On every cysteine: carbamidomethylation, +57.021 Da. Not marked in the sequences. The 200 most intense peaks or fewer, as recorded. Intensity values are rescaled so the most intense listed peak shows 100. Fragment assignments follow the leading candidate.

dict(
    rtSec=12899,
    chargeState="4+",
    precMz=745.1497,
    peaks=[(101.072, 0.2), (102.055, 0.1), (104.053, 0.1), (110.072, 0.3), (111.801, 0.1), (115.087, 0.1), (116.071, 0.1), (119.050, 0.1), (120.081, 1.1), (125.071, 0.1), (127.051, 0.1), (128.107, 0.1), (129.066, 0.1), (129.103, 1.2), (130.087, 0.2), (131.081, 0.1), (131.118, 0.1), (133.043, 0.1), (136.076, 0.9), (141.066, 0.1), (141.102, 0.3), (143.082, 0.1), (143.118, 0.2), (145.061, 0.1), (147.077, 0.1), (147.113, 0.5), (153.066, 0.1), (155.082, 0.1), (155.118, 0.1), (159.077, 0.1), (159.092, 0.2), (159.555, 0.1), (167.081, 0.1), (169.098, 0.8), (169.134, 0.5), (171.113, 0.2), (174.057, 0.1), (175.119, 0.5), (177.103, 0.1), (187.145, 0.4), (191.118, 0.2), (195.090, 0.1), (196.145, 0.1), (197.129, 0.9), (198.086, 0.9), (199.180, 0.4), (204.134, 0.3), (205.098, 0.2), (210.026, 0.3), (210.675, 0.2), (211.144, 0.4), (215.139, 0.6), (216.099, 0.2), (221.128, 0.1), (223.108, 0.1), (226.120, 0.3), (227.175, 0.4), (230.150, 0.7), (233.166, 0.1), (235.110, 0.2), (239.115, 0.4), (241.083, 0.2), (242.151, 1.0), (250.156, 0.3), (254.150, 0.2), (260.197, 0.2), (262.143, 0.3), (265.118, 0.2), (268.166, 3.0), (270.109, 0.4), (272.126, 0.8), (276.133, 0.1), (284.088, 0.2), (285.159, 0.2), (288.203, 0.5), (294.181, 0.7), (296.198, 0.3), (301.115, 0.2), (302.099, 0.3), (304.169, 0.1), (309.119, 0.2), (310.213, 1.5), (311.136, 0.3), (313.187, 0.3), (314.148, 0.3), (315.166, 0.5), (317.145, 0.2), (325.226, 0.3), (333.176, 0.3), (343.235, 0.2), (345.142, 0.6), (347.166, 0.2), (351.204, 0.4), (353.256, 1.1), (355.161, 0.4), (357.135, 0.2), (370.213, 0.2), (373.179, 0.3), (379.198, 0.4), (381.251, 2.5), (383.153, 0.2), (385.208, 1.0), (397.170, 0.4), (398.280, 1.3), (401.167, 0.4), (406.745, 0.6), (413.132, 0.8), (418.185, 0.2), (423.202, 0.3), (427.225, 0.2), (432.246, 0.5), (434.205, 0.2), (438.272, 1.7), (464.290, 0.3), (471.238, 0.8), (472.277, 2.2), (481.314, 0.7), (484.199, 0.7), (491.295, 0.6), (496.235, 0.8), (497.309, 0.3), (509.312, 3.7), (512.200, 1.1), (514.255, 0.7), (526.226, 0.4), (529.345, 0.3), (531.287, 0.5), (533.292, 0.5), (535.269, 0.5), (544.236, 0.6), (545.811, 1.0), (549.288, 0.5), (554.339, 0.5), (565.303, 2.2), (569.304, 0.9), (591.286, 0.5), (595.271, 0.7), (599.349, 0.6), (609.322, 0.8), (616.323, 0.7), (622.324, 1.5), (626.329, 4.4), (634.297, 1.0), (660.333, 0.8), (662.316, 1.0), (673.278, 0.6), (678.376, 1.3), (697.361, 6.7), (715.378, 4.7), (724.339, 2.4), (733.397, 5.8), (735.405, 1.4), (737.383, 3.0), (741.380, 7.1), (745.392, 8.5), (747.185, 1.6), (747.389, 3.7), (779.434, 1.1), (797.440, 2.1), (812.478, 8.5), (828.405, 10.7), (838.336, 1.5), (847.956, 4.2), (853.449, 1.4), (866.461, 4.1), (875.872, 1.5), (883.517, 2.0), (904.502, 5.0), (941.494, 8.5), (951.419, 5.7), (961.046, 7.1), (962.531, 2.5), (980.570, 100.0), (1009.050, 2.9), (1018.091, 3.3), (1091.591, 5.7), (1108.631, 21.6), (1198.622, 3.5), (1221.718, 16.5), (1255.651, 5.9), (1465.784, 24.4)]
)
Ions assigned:
147.11,y1
204.13,y2
333.18,y3
432.25,y4
569.30,y5
285.16,y5 2+
626.33,y6
697.36,y7
828.41,y8
941.49,y9
471.24,y9 2+
549.29,y11 2+
1198.62,y12
1255.65,y13
1465.78,y15
733.40,y15 2+
797.44,y16 2+
847.96,y17 2+
904.50,y18 2+
961.05,y19 2+
145.06,b2
216.10,b3
345.14,b4
544.24,b6
673.28,b7
129.10,y1-H2O
130.09,y1-NH3
315.17,y3-H2O
127.05,b2-H2O
198.09,b3-H2O
526.23,b6-H2O
853.45,b17-NH3 2+
317.15,a4
272.13,AEA internal
284.09,EGD-H2O internal
302.10,EGD internal
325.23,LTK-H2O internal
343.24,LTK internal
385.21,GDVL internal
401.17,EGDV internal
423.20,GHVE internal
101.07,imm Q
102.06,imm E
104.05,imm M
110.07,imm H
Candidate sequences: {"GSAEAQEGDVLILTKPLGTGVIMAGHVEGK": "high"}
PTMs: none; Calculated mass: 2976.5590 Da; Matched intensity: 28%; Bond coverage: 22 of 29; Taxon: Toxoplasma gondii; Observed mass: 2976.570 Da; Order not shown by the fragments: G1-S2, A5-Q6, G8-L11, P16-L17, G20-V21
Apparently also in the isolation window: APVLQPAPWLQLR [z=2] - b2 169.10, y1 175.12, b3 268.17, y2 288.20, b4 381.25, y4 529.35, y6 812.48, y7 883.52, y8 980.57, y9 1108.63

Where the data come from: The study's record names Homo sapiens and Toxoplasma gondii RH. Proteins were digested with trypsin. Recorded on Q Exactive HF.